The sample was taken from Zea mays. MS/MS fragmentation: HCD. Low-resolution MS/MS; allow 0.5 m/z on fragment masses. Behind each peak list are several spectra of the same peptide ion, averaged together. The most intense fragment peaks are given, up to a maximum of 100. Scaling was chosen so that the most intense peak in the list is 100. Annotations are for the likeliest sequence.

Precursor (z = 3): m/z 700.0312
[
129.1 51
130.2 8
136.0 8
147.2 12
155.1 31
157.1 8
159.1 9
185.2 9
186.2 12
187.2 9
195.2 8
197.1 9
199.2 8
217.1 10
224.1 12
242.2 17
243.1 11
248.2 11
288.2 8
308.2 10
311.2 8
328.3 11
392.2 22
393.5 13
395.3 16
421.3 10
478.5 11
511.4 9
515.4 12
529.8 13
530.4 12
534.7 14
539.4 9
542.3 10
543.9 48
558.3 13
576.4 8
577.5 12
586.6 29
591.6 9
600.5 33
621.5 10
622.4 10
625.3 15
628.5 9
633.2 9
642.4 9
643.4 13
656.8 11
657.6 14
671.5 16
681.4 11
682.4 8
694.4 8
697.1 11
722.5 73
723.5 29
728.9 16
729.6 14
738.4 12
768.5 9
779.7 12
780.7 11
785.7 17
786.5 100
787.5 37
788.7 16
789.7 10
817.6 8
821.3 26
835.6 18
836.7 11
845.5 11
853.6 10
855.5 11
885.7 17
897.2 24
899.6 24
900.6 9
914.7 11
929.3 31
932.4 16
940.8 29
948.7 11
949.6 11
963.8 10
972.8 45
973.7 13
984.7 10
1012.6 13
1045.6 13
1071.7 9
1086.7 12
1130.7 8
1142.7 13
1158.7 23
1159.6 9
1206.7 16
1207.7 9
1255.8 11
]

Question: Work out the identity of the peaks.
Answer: 786.5 is y6, 543.9 is b11++, 972.8 is y17++, 787.5 is y6 isotope, 600.5 is b12++, 155.1 is b2, 929.3 is y16++, 821.3 is y14++, 899.6 is y7, 885.7 is y15++, 785.7 is y13++, 242.2 is b3, 395.3 is y3, 1206.7 is y10, 728.9 is y12++, 1012.6 is y8, 1086.7 is b11, 147.2 is y1, 224.1 is b3-H2O, 248.2 is y2, 542.3 is y4, 1207.7 is y10 isotope, 900.6 is y7 isotope, 642.4 is b7, 768.5 is y6-H2O, 311.2 is b4-H2O, 694.4 is p-H2O+++

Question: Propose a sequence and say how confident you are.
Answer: GPSSEALHLGHLIPFM[+15.9949]FTK
Probability: 0.99
Could also be: -

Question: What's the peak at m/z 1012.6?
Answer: m/z: 1012.6 | Ion: y8 | Description: the last 8 residues (LIPFMFTK), charge 1+

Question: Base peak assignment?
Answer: The signal at m/z 786.5 corresponds to y6, namely the last 6 residues (PFMFTK), charge 1+.